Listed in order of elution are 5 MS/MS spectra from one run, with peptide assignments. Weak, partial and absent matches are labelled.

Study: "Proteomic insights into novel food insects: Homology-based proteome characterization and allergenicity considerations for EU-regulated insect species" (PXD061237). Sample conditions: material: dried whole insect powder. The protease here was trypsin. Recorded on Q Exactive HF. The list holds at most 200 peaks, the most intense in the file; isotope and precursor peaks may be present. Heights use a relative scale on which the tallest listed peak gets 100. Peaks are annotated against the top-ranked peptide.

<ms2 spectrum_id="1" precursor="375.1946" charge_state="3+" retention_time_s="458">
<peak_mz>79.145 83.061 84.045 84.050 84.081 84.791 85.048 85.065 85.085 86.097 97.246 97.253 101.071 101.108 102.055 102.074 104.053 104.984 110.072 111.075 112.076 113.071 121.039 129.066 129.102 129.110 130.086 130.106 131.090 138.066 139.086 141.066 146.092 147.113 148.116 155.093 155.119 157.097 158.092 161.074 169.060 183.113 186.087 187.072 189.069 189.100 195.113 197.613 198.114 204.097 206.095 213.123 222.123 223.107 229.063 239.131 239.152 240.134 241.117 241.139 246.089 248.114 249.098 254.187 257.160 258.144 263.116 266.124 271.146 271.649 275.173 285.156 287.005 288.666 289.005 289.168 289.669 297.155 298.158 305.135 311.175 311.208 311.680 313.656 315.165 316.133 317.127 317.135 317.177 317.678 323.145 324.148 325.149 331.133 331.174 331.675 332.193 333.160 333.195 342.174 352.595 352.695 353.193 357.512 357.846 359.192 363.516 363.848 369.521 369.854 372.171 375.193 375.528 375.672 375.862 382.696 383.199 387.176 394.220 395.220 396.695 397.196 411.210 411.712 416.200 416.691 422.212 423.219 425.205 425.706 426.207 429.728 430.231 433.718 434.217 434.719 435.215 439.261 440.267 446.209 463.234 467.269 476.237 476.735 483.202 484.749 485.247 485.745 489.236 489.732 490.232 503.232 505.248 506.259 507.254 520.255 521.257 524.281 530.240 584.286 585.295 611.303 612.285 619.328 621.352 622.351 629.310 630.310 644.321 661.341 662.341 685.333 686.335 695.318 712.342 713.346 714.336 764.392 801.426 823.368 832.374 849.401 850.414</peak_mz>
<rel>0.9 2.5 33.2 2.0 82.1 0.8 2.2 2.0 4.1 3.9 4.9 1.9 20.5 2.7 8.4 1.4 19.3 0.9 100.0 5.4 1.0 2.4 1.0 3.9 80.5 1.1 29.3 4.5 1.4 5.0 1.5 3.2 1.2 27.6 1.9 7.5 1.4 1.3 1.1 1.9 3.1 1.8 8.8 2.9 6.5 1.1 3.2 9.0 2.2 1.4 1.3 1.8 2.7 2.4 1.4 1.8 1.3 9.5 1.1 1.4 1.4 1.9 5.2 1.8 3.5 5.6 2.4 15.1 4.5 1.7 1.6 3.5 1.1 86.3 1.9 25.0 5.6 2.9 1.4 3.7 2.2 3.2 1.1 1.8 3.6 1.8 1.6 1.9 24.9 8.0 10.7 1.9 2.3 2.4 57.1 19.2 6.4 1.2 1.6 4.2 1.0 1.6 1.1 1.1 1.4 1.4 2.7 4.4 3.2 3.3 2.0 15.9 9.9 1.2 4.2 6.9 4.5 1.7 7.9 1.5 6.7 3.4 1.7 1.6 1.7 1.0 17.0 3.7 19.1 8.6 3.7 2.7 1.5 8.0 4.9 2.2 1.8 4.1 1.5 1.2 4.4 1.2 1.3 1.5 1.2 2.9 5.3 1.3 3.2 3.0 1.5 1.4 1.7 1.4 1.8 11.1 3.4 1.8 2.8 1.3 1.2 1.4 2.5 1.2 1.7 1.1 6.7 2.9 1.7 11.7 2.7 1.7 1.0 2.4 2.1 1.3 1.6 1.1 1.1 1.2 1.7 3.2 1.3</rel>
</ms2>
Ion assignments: nothing assigned
Proposed peptide: unassigned

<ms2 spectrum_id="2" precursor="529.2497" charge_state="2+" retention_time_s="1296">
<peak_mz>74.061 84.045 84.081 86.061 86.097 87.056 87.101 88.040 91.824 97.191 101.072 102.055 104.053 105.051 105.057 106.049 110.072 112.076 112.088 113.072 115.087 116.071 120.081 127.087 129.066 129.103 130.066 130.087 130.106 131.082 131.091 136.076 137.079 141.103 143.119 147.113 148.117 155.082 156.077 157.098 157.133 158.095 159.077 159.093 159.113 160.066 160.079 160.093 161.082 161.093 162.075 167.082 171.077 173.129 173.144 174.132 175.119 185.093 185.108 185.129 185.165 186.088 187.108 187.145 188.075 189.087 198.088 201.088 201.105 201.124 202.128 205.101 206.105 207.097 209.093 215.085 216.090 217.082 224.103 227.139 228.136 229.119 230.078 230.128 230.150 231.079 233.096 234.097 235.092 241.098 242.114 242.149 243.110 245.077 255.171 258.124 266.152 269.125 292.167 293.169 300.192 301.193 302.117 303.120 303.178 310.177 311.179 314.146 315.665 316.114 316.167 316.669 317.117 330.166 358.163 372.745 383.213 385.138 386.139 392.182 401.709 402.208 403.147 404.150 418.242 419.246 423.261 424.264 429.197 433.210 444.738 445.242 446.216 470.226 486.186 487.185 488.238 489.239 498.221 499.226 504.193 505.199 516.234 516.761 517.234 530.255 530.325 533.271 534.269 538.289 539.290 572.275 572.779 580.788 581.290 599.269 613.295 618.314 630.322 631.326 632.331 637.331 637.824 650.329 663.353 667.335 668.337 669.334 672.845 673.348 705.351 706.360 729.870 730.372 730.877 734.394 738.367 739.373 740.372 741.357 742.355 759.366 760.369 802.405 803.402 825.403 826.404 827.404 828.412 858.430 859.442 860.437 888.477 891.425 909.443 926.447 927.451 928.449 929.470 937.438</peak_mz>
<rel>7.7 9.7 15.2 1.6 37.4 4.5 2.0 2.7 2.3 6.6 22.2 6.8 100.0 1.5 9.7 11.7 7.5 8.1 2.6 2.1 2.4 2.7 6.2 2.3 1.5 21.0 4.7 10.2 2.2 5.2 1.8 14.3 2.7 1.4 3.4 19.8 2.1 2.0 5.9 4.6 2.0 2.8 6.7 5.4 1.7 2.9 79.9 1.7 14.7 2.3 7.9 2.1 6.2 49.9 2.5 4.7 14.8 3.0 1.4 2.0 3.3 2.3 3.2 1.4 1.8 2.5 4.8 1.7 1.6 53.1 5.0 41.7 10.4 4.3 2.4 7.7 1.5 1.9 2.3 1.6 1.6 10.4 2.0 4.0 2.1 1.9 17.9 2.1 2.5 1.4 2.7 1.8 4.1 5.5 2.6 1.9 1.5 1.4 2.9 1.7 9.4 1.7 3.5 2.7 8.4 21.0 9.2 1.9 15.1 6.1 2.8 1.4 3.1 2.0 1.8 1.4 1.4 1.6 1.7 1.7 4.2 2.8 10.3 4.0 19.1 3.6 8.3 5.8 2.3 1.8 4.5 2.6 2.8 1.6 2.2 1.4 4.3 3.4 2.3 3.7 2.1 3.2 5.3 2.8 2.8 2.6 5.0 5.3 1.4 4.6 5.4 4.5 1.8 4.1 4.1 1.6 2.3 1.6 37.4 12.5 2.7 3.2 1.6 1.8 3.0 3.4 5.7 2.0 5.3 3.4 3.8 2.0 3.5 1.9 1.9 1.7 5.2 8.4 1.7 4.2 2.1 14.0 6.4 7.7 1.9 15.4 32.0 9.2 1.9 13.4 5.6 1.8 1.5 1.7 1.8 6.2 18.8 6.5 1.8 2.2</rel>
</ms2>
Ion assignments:
147.113,y1
310.177,y2
423.261,y3
538.289,y4
667.335,y5
738.367,y6
825.403,y7
926.447,y8
233.096,b2
129.103,y1-H2O
130.087,y1-NH3
292.167,y2-H2O
215.085,b2-H2O
302.117,b3-H2O
205.101,a2
316.114,int. AED
358.163,int. EDL
392.182,int. DLY
403.147,int. SAED
429.197,int. AEDL
74.061,T immonium
84.045,E-H2O immonium
84.081,K-NH3 immonium
86.097,L/I immonium
88.040,D immonium
102.055,E immonium
104.053,M immonium
136.076,Y immonium
87.101,L/I immonium 13C
105.057,M immonium 13C
130.106,y1-H2O 13C
131.091,y1-NH3 13C
137.079,Y immonium 13C
148.117,y1 13C
206.105,a2 13C
216.090,b2-H2O 13C
234.097,b2 13C
311.179,y2 13C
404.150,int. SAED 13C
Proposed peptide: MTSAEDLYK
Match confidence: 99%
Mods: none
Mass error: +4.8 ppm
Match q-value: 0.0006
Cleavage: one end was not made by the enzyme

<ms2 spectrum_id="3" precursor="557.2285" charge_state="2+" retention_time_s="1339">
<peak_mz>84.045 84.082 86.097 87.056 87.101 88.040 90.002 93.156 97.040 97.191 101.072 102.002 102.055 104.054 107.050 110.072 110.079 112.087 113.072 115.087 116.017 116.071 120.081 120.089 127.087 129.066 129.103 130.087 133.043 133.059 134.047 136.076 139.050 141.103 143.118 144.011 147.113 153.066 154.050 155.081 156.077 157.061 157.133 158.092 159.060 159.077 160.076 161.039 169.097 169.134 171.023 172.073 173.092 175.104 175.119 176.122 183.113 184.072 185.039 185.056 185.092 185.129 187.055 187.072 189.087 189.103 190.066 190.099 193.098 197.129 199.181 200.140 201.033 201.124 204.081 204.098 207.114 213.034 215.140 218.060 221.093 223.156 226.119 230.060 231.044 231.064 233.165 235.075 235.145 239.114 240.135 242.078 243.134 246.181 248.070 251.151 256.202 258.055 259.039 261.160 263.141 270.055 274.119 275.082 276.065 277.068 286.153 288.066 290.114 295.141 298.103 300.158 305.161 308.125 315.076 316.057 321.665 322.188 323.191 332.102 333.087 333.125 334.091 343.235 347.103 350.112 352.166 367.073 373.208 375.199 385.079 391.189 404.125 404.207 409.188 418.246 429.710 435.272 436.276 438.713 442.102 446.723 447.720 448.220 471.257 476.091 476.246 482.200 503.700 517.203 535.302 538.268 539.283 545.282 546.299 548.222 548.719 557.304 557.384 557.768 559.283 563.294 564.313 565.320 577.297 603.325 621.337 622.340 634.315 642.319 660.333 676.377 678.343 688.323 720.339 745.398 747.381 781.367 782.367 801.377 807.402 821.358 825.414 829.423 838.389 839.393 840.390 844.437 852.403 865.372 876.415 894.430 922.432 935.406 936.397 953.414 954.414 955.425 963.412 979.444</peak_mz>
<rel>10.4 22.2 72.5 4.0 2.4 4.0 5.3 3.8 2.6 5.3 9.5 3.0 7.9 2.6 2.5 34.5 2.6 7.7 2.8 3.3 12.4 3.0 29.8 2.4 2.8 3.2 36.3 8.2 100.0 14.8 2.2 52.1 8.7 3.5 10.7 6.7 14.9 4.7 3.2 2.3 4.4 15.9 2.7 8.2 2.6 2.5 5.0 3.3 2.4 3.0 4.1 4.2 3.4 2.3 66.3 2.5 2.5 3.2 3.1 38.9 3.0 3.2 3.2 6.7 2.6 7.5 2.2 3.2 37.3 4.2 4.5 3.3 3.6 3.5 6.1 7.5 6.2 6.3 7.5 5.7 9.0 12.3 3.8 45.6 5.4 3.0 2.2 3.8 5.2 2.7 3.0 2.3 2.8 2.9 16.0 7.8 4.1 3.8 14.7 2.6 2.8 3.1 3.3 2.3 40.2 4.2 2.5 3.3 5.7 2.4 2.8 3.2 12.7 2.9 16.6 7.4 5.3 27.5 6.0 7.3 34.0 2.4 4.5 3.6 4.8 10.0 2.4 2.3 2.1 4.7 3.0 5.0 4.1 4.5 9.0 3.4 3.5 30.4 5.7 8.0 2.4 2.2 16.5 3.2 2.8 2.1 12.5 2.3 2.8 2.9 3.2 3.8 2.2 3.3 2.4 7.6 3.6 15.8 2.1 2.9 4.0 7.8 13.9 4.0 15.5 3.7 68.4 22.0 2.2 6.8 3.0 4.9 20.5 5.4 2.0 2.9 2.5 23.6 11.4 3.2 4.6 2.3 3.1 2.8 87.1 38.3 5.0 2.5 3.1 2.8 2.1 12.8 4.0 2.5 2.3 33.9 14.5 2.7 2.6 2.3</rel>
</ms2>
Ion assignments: nothing assigned
Proposed peptide: unidentified

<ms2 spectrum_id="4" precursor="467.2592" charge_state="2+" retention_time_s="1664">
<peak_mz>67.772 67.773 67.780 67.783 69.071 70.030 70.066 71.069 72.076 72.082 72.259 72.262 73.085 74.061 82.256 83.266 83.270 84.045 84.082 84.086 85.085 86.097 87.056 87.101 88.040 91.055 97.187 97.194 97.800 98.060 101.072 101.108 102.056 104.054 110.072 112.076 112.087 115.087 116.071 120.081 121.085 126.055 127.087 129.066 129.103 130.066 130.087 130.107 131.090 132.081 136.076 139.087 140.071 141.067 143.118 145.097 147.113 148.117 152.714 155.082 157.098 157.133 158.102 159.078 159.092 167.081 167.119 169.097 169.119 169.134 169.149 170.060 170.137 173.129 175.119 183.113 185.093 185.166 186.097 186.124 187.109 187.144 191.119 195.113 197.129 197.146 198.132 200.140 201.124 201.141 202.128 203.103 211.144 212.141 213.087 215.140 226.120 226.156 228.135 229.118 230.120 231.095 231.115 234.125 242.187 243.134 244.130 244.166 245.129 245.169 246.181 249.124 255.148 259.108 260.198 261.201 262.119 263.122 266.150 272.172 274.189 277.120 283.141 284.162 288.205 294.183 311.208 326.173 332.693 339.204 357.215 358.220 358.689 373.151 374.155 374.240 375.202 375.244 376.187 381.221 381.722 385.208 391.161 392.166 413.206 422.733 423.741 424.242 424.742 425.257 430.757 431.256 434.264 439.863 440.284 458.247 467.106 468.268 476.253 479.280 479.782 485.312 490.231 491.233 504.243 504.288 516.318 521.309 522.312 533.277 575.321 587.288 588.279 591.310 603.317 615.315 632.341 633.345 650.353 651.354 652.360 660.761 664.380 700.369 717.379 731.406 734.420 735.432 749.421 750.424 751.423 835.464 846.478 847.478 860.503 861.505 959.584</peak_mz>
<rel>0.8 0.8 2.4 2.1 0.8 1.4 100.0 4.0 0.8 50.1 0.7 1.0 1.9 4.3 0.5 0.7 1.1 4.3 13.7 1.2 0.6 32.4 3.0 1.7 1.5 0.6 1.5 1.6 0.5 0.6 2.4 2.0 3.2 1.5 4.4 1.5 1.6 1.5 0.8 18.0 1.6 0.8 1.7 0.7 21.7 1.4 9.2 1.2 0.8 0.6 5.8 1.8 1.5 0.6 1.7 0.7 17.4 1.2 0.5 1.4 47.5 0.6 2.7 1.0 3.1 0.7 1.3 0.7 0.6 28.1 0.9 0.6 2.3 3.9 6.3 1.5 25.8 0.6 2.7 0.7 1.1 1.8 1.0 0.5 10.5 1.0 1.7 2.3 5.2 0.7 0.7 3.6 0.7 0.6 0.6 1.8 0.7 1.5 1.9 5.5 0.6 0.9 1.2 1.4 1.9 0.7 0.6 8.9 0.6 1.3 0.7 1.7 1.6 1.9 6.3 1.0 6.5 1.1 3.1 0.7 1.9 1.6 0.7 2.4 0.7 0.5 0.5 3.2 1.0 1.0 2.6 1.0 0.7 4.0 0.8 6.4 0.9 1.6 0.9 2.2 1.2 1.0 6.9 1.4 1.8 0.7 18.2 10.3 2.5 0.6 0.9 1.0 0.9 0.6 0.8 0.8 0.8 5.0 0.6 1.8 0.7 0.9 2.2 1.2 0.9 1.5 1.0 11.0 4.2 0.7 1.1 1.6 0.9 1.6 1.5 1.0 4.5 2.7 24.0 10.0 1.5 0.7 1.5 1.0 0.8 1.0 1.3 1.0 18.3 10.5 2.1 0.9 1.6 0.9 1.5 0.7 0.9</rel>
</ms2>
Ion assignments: nothing assigned
Proposed peptide: no confident match

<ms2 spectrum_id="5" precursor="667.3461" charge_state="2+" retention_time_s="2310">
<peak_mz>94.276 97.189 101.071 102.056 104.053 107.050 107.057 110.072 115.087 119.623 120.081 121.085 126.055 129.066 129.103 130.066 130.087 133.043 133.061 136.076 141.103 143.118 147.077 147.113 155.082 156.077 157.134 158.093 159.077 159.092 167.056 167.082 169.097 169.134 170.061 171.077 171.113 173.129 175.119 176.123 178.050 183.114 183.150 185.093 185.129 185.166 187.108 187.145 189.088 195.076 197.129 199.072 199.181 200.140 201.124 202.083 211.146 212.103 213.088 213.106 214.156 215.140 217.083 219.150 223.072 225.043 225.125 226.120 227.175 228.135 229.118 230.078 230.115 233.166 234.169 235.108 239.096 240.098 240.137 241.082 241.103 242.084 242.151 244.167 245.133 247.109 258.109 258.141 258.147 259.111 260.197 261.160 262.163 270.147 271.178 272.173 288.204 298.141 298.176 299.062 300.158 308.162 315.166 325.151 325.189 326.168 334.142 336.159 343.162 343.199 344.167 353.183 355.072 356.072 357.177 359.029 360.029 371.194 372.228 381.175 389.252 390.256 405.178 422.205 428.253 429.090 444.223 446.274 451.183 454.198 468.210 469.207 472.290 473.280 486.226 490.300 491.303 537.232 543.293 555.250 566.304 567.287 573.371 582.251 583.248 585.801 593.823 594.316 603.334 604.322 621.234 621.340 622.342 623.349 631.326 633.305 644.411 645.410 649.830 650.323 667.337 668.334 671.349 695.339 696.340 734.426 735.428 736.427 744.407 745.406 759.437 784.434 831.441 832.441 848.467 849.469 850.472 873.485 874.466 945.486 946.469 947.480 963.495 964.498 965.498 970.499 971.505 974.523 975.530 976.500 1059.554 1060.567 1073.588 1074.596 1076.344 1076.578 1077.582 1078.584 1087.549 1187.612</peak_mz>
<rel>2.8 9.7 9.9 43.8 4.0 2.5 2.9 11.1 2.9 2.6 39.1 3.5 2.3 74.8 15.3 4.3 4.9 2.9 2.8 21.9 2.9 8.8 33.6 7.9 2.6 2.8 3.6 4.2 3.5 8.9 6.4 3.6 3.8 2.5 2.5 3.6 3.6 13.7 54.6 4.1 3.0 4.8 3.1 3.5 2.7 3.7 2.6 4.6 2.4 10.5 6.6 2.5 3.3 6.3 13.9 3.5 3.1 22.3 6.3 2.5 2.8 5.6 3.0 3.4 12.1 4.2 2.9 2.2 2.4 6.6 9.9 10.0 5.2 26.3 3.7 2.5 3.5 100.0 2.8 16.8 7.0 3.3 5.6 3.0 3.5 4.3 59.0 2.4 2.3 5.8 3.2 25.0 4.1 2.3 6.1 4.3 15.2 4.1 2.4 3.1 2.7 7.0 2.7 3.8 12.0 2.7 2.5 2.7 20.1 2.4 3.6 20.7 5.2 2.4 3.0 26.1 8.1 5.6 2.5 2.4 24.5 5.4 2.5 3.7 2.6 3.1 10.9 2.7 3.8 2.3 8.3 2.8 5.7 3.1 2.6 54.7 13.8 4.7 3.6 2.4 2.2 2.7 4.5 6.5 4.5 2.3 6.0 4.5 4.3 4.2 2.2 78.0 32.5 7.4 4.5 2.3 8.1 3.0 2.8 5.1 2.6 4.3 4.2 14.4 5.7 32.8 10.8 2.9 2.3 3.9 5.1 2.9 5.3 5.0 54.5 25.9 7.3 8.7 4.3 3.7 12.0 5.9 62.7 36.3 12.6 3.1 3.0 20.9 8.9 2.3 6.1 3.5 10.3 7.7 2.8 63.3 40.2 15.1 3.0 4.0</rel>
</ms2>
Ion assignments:
175.119,y1
288.204,y2
389.252,y3
490.300,y4
621.340,y5
734.426,y6
848.467,y7
963.495,y8
1076.578,y9
258.109,b2
371.194,b3
158.093,y1-NH3
271.178,y2-NH3
372.228,y3-NH3
472.290,y4-H2O
603.334,y5-H2O
831.441,y7-NH3
945.486,y8-H2O
946.469,y8-NH3
1059.554,y9-NH3
1187.612,y10-NH3
593.823,y10-H2O^2
240.098,b2-H2O
241.082,b2-NH3
353.183,b3-H2O
468.210,b4-H2O
582.251,b5-H2O
695.339,b6-H2O
102.056,a1
230.115,a2
343.199,a3
187.145,int. TL-CO
197.129,int. TL-H2O
200.140,int. NL-CO
201.124,int. LN(+0.98)-CO
202.083,int. N(+0.98)N-CO
214.156,int. QL-CO
215.140,int. TL
228.135,int. NL
229.118,int. LN(+0.98)
230.078,int. N(+0.98)N
242.151,int. QL
245.133,int. LM
334.142,int. MTT
343.162,int. LN(+0.98)N
357.177,int. QLN(+0.98)
101.071,Q immonium
104.053,M immonium
176.123,y1 13C
241.103,b2-H2O 13C
242.084,b2-NH3 13C
259.111,b2 13C
344.167,int. LN(+0.98)N 13C
390.256,y3 13C
491.303,y4 13C
622.342,y5 13C
623.349,y5 13C2
696.340,b6-H2O 13C
735.428,y6 13C
736.427,y6 13C2
832.441,y7-NH3 13C
849.469,y7 13C
850.472,y7 13C2
947.480,y8-NH3 13C
964.498,y8 13C
965.498,y8 13C2
1060.567,y9-NH3 13C
1077.582,y9 13C
1078.584,y9 13C2
Proposed peptide: EQLN(+0.98)NLMTTLR
Match confidence: 99%
Mods: deamidation on N4
Mass error: +5.2 ppm
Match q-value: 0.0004